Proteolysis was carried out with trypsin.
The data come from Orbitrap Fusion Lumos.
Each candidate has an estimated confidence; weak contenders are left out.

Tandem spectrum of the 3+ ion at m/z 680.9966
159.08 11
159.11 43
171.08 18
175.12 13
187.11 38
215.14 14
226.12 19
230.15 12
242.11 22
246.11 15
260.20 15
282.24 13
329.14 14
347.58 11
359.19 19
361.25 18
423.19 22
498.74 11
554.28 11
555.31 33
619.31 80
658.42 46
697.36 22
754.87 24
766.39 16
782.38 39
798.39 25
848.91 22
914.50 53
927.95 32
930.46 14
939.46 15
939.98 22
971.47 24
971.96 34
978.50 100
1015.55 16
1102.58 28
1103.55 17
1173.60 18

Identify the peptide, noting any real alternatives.
  VSGTTSN[Deamidated]GETKPVYPVM[Oxidation]EK 98%

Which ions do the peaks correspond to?
m/z 423.19: y3
m/z 619.31: y5
m/z 782.38: y6
m/z 978.50: y8
m/z 697.36: y12++
m/z 754.87: y13++
m/z 798.39: y14++
m/z 848.91: y15++
m/z 927.95: y17++
m/z 187.11: b2
m/z 359.19: y3-CH4SO
m/z 555.31: y5-CH4SO
m/z 914.50: y8-CH4SO
m/z 766.39: y14-CH4SO++
m/z 226.12: b3-H2O
m/z 159.11: a2
m/z 159.08: int. GT
m/z 230.15: int. TK
m/z 246.11: int. SGT

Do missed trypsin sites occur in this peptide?
No missed sites.